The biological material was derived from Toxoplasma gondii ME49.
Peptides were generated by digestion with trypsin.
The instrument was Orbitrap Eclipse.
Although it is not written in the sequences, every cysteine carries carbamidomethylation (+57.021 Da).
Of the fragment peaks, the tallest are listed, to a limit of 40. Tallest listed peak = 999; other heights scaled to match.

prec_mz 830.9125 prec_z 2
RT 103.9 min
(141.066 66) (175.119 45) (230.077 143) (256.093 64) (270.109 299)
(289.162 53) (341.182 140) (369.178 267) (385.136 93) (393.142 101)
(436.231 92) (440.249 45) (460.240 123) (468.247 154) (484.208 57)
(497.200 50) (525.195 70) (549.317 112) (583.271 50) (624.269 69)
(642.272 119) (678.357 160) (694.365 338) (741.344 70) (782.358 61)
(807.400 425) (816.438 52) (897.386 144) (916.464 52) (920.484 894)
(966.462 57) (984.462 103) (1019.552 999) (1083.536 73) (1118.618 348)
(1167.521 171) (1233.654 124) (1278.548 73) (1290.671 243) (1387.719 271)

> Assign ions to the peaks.
* 175.119 = y1
* 289.162 = y2
* 436.231 = y3
* 549.317 = y4
* 678.357 = y5
* 807.400 = y6
* 920.484 = y7
* 1019.552 = y8
* 1118.618 = y9
* 1233.654 = y10
* 1290.671 = y11
* 1387.719 = y12
* 694.365 = y12++
* 642.272 = b7
* 741.344 = b8
* 141.066 = b2-H2O
* 256.093 = b3-H2O
* 525.195 = b6-H2O
* 270.109 = internal DPG
* 369.178 = internal PGDV
* 385.136 = internal DPGD
* 468.247 = internal PGDVV

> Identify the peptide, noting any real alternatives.
#1 GTDPGDVVIEELFNR | 0.99
Likely also present: QLGDINIDDVLQGNVDYDDLEK, charge 3, m/z 831.07; its peaks: y6 782.358, y7 897.386, b9 984.462, b10 1083.536, y10 1167.521